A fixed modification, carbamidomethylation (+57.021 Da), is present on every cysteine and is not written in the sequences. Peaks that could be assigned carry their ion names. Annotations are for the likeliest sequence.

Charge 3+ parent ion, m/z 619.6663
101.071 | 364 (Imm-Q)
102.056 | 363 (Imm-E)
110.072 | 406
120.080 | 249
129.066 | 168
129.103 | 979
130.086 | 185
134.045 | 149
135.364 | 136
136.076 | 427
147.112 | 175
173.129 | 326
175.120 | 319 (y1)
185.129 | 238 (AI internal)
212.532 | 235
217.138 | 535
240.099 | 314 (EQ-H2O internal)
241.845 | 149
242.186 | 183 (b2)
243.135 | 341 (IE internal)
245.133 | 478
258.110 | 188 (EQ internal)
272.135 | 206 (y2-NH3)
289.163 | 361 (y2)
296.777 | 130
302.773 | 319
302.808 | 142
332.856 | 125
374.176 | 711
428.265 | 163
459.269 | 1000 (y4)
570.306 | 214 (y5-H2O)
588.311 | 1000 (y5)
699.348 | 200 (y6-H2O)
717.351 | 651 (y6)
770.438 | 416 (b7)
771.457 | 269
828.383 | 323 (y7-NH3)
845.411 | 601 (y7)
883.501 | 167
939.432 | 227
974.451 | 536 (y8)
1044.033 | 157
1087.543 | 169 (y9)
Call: LKAIEQSIEQEEGLNR
Match confidence: 0.99
PTMs: none; Elemental formula: C78H133N23O29; Mass error: +7.1 ppm; Share of listed intensity explained: 53%; Cleavages seen: 9 of 15; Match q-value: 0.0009; Order taken from the database: L1-K2, A3-S7, G13-L14

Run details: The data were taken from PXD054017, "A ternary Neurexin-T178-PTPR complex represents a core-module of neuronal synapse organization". The study covers Mus musculus and Rattus norvegicus. Digestion of the proteins employed trypsin. Precursors were fragmented using HCD.